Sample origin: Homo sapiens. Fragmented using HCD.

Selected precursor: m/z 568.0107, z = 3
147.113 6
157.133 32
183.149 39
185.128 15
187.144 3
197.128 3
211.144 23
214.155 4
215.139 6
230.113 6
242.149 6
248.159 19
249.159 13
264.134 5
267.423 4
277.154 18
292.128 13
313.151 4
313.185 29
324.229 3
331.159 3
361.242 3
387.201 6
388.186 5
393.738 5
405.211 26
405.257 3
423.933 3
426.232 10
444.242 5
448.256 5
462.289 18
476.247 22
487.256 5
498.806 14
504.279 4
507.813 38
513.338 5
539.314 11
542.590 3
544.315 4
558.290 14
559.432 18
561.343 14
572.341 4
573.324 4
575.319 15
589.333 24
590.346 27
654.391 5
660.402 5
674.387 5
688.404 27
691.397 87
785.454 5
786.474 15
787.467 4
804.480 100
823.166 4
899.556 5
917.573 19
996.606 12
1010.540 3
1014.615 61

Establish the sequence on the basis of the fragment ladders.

The precursor, m/z 568.0107 with charge state 3+, has neutral mass 1701.010 Da.

The y ladder begins at 19.018 (water plus a proton) and is read from the C-terminus:
y1 147.113: +128.095 = K
y2 248.159: +101.046 = T
y3 361.242: +113.083 = L/I
y4 462.289: +101.047 = T
y5 590.346: +128.057 = Q
y6 691.397: +101.051 = T
y7 804.480: +113.083 = L/I
y8 917.573: +113.093 = L/I
y9 1014.615: +97.042 = P
Beyond the last y ion, up to the whole peptide (MH+): 687.40 = a gap, left open

b ions in order from the N-terminus, measured from a proton (1.007):
b2 185.128: +184.121 = tentatively A + L/I, order unknown
b3 313.185: +128.057 = Q
b4 476.247: +163.062 = Y
b5 589.333: +113.086 = L/I
b6 688.404: +99.071 = V
b7 785.454: +97.050 = P

That gives [gap 184.121]QYLVPLLTQTLTK; these steps do not settle the rest. Read L as L or I.

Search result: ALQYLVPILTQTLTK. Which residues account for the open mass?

- AL: calculated 184.121, observed 184.121
Calculated mass 1701.008 Da; observed 1701.010 Da.

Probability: 99%
Peak labels: 147.11 (y1), 157.13 (a2), 183.15 (int PI-CO), 185.13 (b2), 187.14 (int LT-CO), 197.13 (int VP), 211.14 (int PI), 214.16 (int LQ-CO), 215.14 (int LT), 230.11 (int TQ), 242.15 (int LQ), 248.16 (y2), 249.16 (int YL-CO), 264.13 (int QY-CO), 277.15 (int YL), 292.13 (int QY), 313.15 (int TQT-H2O), 313.19 (b3), 324.23 (int PIL), 331.16 (int TQT), 361.24 (y3), 393.74 (y7-H2O²⁺), 405.21 (int LQY), 444.24 (int LTQT), 448.26 (a4), 462.29 (y4), 476.25 (b4), 498.81 (y9-H2O²⁺), 504.28 (int QYLV), 507.81 (y9²⁺), 572.34 (y5-H2O), 573.32 (y5-NH3), 589.33 (b5), 590.35 (y5), 660.40 (a6), 688.40 (b6), 691.40 (y6), 785.45 (b7), 786.47 (y7-H2O), 804.48 (y7), 899.56 (y8-H2O), 917.57 (y8), 996.61 (y9-H2O), 1014.62 (y9)